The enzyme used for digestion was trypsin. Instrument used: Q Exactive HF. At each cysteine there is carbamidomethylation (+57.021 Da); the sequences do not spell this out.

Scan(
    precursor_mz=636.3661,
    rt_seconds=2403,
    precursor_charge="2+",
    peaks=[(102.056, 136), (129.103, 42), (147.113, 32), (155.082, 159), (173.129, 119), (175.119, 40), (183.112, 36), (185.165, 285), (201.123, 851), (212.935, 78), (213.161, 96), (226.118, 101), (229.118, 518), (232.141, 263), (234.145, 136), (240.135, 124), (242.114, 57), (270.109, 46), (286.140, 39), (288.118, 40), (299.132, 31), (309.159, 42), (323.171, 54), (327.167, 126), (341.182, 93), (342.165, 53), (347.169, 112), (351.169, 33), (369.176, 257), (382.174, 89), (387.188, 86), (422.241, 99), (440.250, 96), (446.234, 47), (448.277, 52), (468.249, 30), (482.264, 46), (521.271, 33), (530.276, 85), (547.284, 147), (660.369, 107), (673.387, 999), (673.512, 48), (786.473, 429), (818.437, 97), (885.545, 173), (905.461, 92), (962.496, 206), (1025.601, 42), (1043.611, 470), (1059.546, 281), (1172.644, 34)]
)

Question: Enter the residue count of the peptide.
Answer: The peptide is 12 residues long.

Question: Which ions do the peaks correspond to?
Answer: y1 = 147.113, y2 = 234.145, y4 = 448.277, y6 = 673.387, y7 = 786.473, y8 = 885.545, y10 = 1043.611, y11 = 1172.644, b2 = 229.118, b3 = 286.140, b4 = 387.188, y1-H2O = 129.103, y10-H2O = 1025.601, b4-H2O = 369.176, b5-H2O = 468.249, a2 = 201.123, internal VL-CO = 185.165, internal VL = 213.161, internal PQ = 226.118, internal EGT-H2O = 270.109, internal EGT = 288.118, internal PQT-H2O = 309.159, internal PQT = 327.167, internal LPQT = 440.250, immonium E = 102.056

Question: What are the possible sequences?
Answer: VEGTVLPQTISK - 0.99

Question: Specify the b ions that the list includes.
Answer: b2, b3 and b4.